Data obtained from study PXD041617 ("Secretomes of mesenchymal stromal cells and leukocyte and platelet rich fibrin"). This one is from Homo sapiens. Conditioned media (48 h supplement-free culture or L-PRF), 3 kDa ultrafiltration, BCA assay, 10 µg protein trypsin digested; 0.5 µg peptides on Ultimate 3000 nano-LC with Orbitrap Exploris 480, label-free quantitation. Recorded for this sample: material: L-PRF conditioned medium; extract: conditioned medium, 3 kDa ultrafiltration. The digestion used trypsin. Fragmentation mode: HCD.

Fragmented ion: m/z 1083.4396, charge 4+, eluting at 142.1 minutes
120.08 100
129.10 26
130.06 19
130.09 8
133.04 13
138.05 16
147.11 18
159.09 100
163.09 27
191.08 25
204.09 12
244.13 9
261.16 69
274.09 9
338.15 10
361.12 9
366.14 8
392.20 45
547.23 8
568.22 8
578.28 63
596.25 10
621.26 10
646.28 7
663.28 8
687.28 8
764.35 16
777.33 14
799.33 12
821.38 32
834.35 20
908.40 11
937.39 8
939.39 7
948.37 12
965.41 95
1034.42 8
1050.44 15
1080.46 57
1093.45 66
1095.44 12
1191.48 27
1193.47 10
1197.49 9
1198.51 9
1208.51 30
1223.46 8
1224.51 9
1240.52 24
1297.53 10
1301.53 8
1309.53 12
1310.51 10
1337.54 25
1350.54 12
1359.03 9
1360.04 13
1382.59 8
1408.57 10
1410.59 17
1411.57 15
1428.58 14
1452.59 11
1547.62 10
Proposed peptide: (carb)-FFTSHNGMQFSTWDNDNDKFEGNC(cam)AEQDGSGWWMNK
Estimated confidence: very likely
PTMs: carbamylation on the N-terminus and carbamidomethylation on C24
Bonds covered: 21 of 35
Organism: Homo sapiens
Measured neutral mass: 4329.729 Da
Peak annotations: 120.08 Imm-F | 129.10 y1-H2O | 130.09 y1-NH3 | 133.04 Imm-C(cam) | 147.11 y1 | 159.09 Imm-W | 163.09 a1 | 191.08 b1 | 244.13 y2-NH3 | 261.16 y2 | 338.15 b2 | 361.12 internal C(cam)AE | 392.20 y3 | 547.23 b9++ | 578.28 y4 | 596.25 y10-NH3++ | 663.28 b5 | 764.35 y5 | 777.33 b6 | 799.33 b13-NH3++ | 821.38 y6 | 834.35 b7 | 908.40 y7 | 948.37 b8-NH3 | 1080.46 y9 | 1093.45 b9 | 1191.48 y10-NH3 | 1208.51 y10 | 1240.52 b10 | 1301.53 y22++ | 1309.53 b11-H2O | 1310.51 b11-NH3 | 1337.54 y11 | 1350.54 y23-NH3++ | 1359.03 y23++ | 1408.57 y12 | 1410.59 b12-H2O | 1411.57 b12-NH3 | 1428.58 b12